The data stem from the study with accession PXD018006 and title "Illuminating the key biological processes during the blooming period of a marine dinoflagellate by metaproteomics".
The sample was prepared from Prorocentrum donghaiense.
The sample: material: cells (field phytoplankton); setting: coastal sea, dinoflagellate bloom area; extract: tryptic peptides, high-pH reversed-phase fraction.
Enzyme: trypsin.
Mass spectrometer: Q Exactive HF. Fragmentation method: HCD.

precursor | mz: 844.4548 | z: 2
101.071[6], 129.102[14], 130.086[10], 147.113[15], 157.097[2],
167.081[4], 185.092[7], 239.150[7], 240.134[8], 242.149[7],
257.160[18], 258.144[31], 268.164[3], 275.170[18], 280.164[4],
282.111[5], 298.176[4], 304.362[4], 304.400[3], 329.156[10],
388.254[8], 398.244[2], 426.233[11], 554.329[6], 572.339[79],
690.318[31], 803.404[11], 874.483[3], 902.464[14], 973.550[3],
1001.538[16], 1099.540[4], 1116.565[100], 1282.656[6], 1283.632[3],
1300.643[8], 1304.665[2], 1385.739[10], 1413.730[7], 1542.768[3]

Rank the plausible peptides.
RGDFVDIVVDPSIQK [confident]

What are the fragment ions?
101.071 [imm. Q] | 129.102 [y1-H2O] | 130.086 [y1-NH3] | 147.113 [y1] | 157.097 [int(PS-CO)] | 167.081 [int(PS-H2O)] | 185.092 [int(PS)] | 242.149 [int(IQ)] | 257.160 [y2-H2O] | 258.144 [y2-NH3] | 275.170 [y2] | 280.164 [int(PSI-H2O)] | 298.176 [int(PSI)] | 329.156 [b3] | 388.254 [y3] | 426.233 [int(PSIQ)] | 554.329 [y5-H2O] | 572.339 [y5] | 690.318 [b6] | 803.404 [b7] | 902.464 [b8] | 1001.538 [b9] | 1099.540 [b10-NH3] | 1116.565 [b10] | 1283.632 [b12-NH3] | 1300.643 [b12] | 1385.739 [a13] | 1413.730 [b13]

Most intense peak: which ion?
Ion b10 is the peak at m/z 1116.565: the first 10 residues (RGDFVDIVVD), charge 1+.